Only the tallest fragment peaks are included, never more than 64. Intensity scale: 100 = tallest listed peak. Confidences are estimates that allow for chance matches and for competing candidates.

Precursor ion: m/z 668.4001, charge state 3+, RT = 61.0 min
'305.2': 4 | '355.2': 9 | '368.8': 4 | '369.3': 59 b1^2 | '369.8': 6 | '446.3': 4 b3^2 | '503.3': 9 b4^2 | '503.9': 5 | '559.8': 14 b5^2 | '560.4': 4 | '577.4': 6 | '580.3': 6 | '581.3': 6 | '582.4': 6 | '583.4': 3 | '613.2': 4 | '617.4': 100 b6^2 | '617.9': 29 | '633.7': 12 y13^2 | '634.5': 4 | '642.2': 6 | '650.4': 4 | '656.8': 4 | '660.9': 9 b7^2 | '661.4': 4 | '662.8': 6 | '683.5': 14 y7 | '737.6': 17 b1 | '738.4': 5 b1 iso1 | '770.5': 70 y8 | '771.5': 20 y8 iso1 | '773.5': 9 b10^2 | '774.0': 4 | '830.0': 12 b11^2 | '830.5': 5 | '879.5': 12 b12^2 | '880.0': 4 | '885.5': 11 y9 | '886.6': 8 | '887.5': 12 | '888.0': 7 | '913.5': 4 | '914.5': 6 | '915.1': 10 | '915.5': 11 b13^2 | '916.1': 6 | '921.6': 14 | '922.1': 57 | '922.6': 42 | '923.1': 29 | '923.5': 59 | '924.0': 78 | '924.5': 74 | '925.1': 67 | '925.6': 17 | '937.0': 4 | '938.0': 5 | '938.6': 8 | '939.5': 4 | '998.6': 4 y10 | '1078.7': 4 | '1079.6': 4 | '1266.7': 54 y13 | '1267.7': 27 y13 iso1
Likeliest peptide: (tmtpro)-K(tmtpro)PGNLDSPGALVAR
Estimated probability: 99%
PTMs: a TMTpro tag on the N-terminus and a TMTpro tag on K1; Share of listed intensity explained: 42%; Backbone bonds with an ion: 10 of 13; Organism: Streptomyces formicae; Precursor neutral mass: 2002.178 Da

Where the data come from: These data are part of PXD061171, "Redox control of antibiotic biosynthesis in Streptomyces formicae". organism=Streptomyces formicae. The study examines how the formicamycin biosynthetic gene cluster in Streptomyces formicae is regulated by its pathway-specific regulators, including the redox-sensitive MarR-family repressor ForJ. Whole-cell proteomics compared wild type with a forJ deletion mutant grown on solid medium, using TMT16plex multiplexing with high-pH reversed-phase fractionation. Conditions of this sample: material: whole-cell biomass; medium: SFM agar; time: 5 days growth. Digestion protease: trypsin. Fragment spectra were generated by CID and measured on Orbitrap Eclipse. Expect fragment mass errors of up to 0.5 m/z.